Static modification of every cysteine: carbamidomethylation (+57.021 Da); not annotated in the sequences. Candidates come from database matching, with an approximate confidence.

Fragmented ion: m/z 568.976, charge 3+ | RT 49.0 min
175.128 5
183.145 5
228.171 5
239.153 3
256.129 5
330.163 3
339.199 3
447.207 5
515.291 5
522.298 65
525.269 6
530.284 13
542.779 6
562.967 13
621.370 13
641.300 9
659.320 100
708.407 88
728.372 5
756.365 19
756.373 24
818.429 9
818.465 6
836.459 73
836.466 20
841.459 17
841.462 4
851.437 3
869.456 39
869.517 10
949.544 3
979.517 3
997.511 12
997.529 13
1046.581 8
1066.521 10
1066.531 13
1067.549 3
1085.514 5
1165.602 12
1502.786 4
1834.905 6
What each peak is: 659.320: b6, 708.407: y6, 836.459: y7, 522.298: y4, 869.456: b8, 756.373: b7, 530.284: b5, 1066.531: b10-H2O, 562.967: p-H2O^3, 621.370: y5, 1165.602: b11-H2O, 997.511: b9, 641.300: b6-H2O, 1046.581: y9, 818.465: y7-H2O, 542.779: b10^2, 515.291: y9-NH3^2, 728.372: a7, 1502.786: y13-NH3, 841.462: a8, 330.163: b6^2, 851.437: b8-H2O, 949.544: y8, 979.517: b9-H2O
Hits:
1. KGCALEPIQSVSFLR	99%
Formula: C75H125N21O22S | Theoretical neutral mass: 1703.9029 Da | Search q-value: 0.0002 | Protein match: Laminin subunit alpha-1 (Lama1, P19137) | Taxon: Mus musculus | Order taken from the database: K1-L5, S12-R15

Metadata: Species sampled: Mus musculus. Recorded for this sample: time: adult. Enzyme: trypsin. The peptides were measured on TripleTOF 5600.